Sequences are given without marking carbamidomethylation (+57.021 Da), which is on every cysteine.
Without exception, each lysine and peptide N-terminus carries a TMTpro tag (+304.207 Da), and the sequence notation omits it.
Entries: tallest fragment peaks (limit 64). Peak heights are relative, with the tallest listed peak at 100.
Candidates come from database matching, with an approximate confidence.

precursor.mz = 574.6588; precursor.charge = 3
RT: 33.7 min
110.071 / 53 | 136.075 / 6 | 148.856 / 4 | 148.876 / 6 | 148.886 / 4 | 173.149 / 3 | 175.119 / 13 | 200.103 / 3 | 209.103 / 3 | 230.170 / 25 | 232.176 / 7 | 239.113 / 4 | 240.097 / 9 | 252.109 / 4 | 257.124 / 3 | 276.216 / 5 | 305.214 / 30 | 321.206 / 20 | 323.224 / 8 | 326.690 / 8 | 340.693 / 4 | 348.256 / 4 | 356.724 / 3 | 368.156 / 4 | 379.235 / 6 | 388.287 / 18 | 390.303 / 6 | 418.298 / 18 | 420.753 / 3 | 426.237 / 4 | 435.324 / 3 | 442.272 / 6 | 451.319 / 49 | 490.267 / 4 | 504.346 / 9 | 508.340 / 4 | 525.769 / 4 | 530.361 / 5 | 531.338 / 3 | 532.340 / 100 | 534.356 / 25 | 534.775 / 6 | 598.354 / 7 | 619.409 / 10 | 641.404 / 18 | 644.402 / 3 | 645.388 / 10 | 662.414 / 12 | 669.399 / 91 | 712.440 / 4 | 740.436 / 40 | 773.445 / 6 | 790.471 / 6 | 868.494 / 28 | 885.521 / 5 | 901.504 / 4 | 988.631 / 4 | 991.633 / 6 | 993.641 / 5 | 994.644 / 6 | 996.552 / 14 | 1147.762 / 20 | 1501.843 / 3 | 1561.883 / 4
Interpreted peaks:
451.319	y1 +K
598.354	y2 +M[+15.9949]
418.298	b1 +L
532.340	b2 +N
669.399	b3 +H
740.436	b4 +A
868.494	b5 +Q
996.552	b6 +Q
534.356	y2-CH4SO
662.414	y3-CH4SO
790.471	y4-CH4SO
326.690	b3-NH3++
426.237	b5-NH3++
490.267	b6-NH3++
390.303	a1
504.346	a2
641.404	a3
712.440	a4
200.103	int(AQ)
209.103	int(HA)
252.109	int(NH)
257.124	int(QQ)
110.071	imm H
305.214	intact tag
Leading candidate: LNHAQQQM[+15.9949]K, confident, 99%
Formula: C61[13C]14H126N18[15N]4O21S | Calculated monoisotopic mass: 1720.9540 Da | Intensity explained: 66% | Backbone bonds with an ion: 8 of 8 | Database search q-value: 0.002 | Protein match: Midasin (Mdn1, A2ANY6) | Organism: Mus musculus | Order not fixed by the main ion series: none

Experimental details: In terms of species, the sample is from Mus musculus. Recorded for this sample: material: chondrocytes; extract: total protein (unenriched); fraction: 09. Digest: trypsin. Instrument: Orbitrap Fusion Lumos.